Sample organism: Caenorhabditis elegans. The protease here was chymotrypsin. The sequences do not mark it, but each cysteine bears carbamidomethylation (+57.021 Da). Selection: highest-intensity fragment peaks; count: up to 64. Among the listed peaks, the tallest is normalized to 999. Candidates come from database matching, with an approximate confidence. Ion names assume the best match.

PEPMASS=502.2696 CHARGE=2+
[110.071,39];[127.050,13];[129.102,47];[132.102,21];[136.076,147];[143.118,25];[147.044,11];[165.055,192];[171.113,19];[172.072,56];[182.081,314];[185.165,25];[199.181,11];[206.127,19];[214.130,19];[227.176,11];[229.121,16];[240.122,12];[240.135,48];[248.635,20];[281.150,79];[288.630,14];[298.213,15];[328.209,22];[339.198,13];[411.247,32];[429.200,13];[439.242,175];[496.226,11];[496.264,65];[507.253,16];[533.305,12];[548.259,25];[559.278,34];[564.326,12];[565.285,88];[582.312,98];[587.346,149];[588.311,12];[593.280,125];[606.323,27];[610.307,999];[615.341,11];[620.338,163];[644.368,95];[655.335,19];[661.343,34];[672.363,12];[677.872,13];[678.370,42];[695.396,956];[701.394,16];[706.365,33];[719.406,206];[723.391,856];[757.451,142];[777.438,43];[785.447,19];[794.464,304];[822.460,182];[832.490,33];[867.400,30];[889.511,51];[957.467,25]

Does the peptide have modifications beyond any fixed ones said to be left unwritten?
No, there is none to report.

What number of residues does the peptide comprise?
9 residues in total.

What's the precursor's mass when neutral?
1002.525 Da. Working: subtract the proton mass 1.00728 from the m/z, then multiply by 2.

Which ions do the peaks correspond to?
136.076 → Imm-Y
172.072 → int. GN
182.081 → y1
214.130 → b2
240.122 → b5-NH3 2+
248.635 → b5 2+
281.150 → y2
411.247 → a4
439.242 → b4
496.264 → b5
582.312 → a6
593.280 → b6-NH3
610.307 → b6
695.396 → a7
706.365 → b7-NH3
723.391 → b7
794.464 → a8
822.460 → b8

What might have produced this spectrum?
RGPQGNIVY - 99%